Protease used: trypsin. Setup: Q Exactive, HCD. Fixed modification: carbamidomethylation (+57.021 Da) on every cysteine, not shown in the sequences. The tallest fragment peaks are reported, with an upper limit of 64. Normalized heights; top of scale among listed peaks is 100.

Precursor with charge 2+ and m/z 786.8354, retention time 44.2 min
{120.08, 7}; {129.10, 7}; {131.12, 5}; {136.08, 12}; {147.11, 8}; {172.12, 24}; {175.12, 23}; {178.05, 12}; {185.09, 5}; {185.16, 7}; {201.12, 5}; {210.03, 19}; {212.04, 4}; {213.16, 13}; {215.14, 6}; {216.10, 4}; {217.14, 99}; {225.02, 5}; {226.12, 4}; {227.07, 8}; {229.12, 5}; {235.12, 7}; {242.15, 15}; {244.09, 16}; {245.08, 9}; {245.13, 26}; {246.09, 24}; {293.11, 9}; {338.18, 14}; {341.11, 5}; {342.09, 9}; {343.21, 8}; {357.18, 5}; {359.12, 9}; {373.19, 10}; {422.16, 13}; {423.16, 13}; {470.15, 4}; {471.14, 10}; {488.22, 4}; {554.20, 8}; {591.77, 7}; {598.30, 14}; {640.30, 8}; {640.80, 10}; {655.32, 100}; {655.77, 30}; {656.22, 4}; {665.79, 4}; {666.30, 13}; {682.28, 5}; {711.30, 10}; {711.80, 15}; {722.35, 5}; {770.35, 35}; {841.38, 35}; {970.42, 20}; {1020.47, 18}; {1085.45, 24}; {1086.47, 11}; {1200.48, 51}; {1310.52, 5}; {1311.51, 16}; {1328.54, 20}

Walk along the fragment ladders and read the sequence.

For the precursor at m/z 786.8354 in charge state 2+, the neutral mass is 1571.656 Da.

y series, read from the C-terminus, beginning at water plus a proton (19.018):
y1 175.12: +156.10 = R
y2 338.18: +163.06 = Y
y4 598.30: +260.12 = a gap, perhaps L/I + M(+15.99), or P + Y
y5 655.32: +57.02 = G
y6 770.35: +115.03 = D
y7 841.38: +71.03 = A
y8 970.42: +129.04 = E
y9 1085.45: +115.03 = D
y10 1200.48: +115.03 = D
y11 1328.54: +128.06 = Q
How far from the last y ion to MH+? 244.12 = a gap, perhaps F + P, or L/I + M

b series read N-terminus first; origin at a proton (1.007):
b2 245.13: +244.12 = a gap, perhaps F + P, or L/I + M
b3 373.19: +128.06 = Q
b4 488.22: +115.03 = D

Result: <244.12>QDDEADG<260.12>YR, incomplete where a mass is shown.

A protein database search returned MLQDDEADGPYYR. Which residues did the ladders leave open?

244.12: ML, 244.125 by calculation
260.12: PY, 260.116 by calculation
Its calculated mass is 1571.656 Da, and the precursor gives 1571.656.

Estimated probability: 0.99
Peaks accounted for: y1 (175.12), y2 (338.18), y4 (598.30), y5 (655.32), y6 (770.35), y7 (841.38), y8 (970.42), y9 (1085.45), y10 (1200.48), y11 (1328.54), b2 (245.13), b3 (373.19), b4 (488.22), y11-H2O (1310.52), y11-NH3 (1311.51), y11-H2O++ (655.77), a2 (217.14), QD-CO internal (216.10), DE-H2O internal (227.07), LQ internal (242.15), QD internal (244.09), DE internal (245.08), LQD internal (357.18), QDD internal (359.12), Y immonium (136.08)